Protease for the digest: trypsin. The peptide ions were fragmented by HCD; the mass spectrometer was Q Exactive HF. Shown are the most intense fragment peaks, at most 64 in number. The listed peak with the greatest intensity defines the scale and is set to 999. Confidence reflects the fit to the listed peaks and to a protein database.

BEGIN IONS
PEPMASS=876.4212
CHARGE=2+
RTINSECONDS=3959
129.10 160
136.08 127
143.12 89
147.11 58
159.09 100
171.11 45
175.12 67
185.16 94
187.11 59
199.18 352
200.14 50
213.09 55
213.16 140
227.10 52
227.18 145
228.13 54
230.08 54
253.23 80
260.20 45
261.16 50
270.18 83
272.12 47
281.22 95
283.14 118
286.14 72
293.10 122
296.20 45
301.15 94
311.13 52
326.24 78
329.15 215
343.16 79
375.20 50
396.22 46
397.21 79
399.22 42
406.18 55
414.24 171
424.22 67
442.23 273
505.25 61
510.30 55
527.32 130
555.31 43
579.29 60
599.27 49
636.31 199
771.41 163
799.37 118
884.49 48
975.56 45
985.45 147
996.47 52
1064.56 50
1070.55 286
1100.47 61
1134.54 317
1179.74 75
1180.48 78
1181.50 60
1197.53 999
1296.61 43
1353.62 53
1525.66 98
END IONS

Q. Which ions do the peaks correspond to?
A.
  147.11 y1
  261.16 y2
  375.20 y3
  579.29 y5
  636.31 y6
  799.37 y7
  985.45 y8
  1100.47 y9
  1197.53 y10
  599.27 y10(2+)
  1296.61 y11
  1353.62 y12
  1525.66 y14
  227.18 b2
  399.22 b4
  555.31 b6
  129.10 y1-18
  199.18 a2
  527.32 a6
  230.08 GDG internal
  272.12 DGV internal
  286.14 IGD internal
  329.15 GDGV internal
  343.16 IGDG internal
  136.08 imm. Y
  159.09 imm. W

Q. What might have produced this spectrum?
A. IIGDGVPDWYGGFNNK, 99%

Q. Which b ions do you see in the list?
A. b2, b4 and b6.

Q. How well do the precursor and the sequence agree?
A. Compared with the calculated m/z (876.4230), the error amounts to -2.1 ppm.

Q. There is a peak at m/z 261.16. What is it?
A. m/z 261.16: y2, the last 2 residues (NK), charge 1+.

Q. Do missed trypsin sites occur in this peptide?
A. None present.